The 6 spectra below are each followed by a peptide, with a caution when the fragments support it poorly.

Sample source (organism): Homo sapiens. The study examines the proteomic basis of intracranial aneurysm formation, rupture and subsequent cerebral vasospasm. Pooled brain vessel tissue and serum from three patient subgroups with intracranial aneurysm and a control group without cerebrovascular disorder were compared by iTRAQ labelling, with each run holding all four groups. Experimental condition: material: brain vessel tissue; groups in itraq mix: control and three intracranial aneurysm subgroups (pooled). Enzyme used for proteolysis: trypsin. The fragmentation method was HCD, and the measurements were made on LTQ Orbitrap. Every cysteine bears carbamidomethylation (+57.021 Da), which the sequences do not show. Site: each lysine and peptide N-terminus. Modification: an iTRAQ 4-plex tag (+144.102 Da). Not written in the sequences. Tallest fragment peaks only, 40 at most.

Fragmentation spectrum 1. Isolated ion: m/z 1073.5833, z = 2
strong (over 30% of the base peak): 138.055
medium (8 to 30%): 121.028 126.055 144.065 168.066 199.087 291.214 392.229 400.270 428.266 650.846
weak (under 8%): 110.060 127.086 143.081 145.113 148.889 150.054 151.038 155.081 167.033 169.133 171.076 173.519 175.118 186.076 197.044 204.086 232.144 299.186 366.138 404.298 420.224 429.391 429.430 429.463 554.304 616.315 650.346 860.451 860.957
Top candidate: SPVPPGPAPPLQFYPQGPR [0.90]
Theoretical neutral mass: 2145.1493 Da | From protein: Amine oxidase [copper-containing] 3 (AOC3, Q16853) | Observed mass: 2145.152 Da | Order taken from the database: P2-V3, P4-A8, P9-Y14, P15-P18
Labelled peaks: 175.118 [y1] | 554.304 [y5] | 650.346 [y11^2] | 232.144 [b1] | 428.266 [b3] | 400.270 [a3]

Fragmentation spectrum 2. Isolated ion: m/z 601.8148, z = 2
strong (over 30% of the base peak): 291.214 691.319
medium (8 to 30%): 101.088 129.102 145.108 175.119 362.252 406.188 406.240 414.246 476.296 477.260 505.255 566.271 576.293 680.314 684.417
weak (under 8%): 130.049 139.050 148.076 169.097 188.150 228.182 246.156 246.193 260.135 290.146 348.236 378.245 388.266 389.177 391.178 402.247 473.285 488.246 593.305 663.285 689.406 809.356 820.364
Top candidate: DEVQNAVQR [0.90]
Theoretical neutral mass: 1201.6173 Da | From protein: Collagen alpha-3(VI) chain (COL6A3, P12111) | Observed mass: 1201.615 Da | Order taken from the database: Q4-N5, V7-Q8
Labelled peaks: 175.119 [y1] | 402.247 [y3] | 473.285 [y4] | 260.135 [b1] | 389.177 [b2] | 488.246 [b3] | 593.305 [prec-NH3^2] | 145.108 [intact tag]

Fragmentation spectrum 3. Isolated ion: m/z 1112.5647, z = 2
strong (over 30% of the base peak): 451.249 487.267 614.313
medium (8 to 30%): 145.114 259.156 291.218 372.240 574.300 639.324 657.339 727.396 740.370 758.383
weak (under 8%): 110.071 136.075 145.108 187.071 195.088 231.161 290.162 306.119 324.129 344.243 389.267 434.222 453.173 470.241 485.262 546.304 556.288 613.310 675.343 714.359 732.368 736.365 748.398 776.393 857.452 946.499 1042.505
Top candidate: NLDSTTVAVHGEEIYCK [0.99]
Theoretical neutral mass: 2223.1085 Da | From protein: Cysteine and glycine-rich protein 1 (CSRP1, P21291) | Observed mass: 2223.115 Da | Order taken from the database: V7-A8, V9-H10, G11-E13
Labelled peaks: 291.218 [y1] | 451.249 [y2] | 614.313 [y3] | 727.396 [y4] | 1042.505 [y7] | 259.156 [b1] | 372.240 [b2] | 487.267 [b3] | 574.300 [b4] | 675.343 [b5] | 776.393 [b6] | 946.499 [b8] | 434.222 [y2-NH3] | 470.241 [b3-NH3] | 556.288 [b4-H2O] | 657.339 [b5-H2O] | 758.383 [b6-H2O] | 857.452 [b7-H2O] | 740.370 [b13-H2O^2] | 231.161 [a1] | 344.243 [a2] | 546.304 [a4] | 748.398 [a6] | 187.071 [internal GE] | 195.088 [internal HG] | 453.173 [internal HGEE] | 110.071 [imm H] | 136.075 [imm Y]

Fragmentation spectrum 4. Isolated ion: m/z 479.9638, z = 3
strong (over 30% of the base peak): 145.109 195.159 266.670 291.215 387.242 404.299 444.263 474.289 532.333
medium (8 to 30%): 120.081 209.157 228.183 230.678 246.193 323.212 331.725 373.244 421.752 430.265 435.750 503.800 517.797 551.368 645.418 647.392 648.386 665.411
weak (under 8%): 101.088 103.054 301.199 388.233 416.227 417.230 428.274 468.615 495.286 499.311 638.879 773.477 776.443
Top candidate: KDLQNFLK [0.99]
Theoretical neutral mass: 1436.8717 Da | From protein: Protein S100-A9 (S100A9, P06702) | Observed mass: 1436.870 Da | Order taken from the database: none
Labelled peaks: 291.215 [y1] | 404.299 [y2] | 551.368 [y3] | 665.411 [y4] | 209.157 [b1^2] | 532.333 [b2] | 266.670 [b2^2] | 645.418 [b3] | 323.212 [b3^2] | 773.477 [b4] | 387.242 [b4^2] | 444.263 [b5^2] | 517.797 [b6^2] | 648.386 [y4-NH3] | 776.443 [y5-NH3] | 435.750 [b5-NH3^2] | 474.289 [prec-NH3^3] | 120.081 [imm F] | 145.109 [intact tag]

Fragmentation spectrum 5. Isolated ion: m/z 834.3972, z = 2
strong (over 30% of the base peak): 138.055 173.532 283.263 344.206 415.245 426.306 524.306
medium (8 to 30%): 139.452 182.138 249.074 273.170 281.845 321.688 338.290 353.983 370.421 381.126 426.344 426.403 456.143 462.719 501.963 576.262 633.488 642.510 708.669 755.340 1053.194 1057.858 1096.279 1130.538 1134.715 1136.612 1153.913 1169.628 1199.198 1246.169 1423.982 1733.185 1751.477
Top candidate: GAAAHPDSEEQQQR [0.60]
Observed mass: 1666.780 Da
Labelled peaks: 273.170 [b2] | 344.206 [b3] | 415.245 [b4]

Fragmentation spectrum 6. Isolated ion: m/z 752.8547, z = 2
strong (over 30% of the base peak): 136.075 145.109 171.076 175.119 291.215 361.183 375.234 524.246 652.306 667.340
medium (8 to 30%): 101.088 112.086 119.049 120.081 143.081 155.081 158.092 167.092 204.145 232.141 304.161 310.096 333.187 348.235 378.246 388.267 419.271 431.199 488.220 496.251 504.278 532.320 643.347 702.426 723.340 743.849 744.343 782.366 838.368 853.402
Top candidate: SEYQADYESLR [0.99]
Theoretical neutral mass: 1503.6963 Da | From protein: Apolipoprotein B-100 (APOB, P04114) | Observed mass: 1503.695 Da | Order taken from the database: S9-L10
Labelled peaks: 175.119 [y1] | 375.234 [y3] | 504.278 [y4] | 667.340 [y5] | 782.366 [y6] | 853.402 [y7] | 232.141 [b1] | 361.183 [b2] | 524.246 [b3] | 652.306 [b4] | 723.340 [b5] | 838.368 [b6] | 158.092 [y1-NH3] | 204.145 [a1] | 333.187 [a2] | 496.251 [a3] | 743.849 [prec-H2O^2] | 744.343 [prec-NH3^2] | 112.086 [imm R-NH3] | 136.075 [imm Y] | 145.109 [intact tag]